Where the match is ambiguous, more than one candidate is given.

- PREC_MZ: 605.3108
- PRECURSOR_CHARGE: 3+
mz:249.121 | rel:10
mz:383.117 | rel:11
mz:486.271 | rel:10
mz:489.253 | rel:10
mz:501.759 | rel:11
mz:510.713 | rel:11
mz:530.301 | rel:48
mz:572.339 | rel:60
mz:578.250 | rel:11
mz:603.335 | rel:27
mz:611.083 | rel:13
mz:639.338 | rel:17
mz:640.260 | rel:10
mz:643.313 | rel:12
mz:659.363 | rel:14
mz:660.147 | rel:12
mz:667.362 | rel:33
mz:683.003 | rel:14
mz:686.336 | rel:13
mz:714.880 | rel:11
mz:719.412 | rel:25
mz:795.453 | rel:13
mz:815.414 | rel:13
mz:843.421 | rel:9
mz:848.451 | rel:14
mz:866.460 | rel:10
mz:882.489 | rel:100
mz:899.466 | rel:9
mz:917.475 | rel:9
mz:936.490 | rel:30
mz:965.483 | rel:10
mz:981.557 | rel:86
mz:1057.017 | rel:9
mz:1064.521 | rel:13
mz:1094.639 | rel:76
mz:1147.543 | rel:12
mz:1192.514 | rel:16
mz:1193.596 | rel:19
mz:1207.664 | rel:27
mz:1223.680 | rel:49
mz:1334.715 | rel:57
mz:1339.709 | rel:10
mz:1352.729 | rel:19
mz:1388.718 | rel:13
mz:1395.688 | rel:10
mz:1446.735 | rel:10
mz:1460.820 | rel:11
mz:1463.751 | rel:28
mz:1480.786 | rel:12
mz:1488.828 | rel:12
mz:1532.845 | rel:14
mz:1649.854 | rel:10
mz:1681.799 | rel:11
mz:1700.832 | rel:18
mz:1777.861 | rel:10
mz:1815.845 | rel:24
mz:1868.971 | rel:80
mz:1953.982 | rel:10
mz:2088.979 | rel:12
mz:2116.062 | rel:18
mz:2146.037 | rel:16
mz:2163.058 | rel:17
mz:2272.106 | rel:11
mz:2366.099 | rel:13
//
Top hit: M(+15.99)SVQEEIVSKHNQLR [high, 99%]
Mods: oxidation on M1 | Precursor error: -2.6 ppm | Bonds covered: 9 of 14 | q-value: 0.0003 | From protein: Cysteine-rich secretory protein 1 (Crisp1, Q03401) | Protein's organism: Mus musculus | Observed mass: 1812.911 Da | Order not fixed by the main ion series: M1-V3, N12-R15
Fragment ions: 882.489 is y7 | 981.557 is y8 | 1094.639 is y9 | 1334.715 is y11-18 | 1223.680 is y10 | 530.301 is y4 | 667.362 is y5 | 1463.751 is y12-17 | 603.335 is y10-18^2 | 1352.729 is y11 | 795.453 is y6 | 1480.786 is y12 | 1649.854 is y14-17

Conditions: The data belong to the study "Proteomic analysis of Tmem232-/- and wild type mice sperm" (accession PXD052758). Taxonomy: Mus musculus. The sample: material: sperm from caudal epididymis; time: 8 weeks old; multiplexed genotypes: Tmem232 knockout and wild type. Digestion of the proteins employed trypsin. What were the spectra measured on? timsTOF Pro. Charge deconvolution was applied to those fragments whose charge was readable.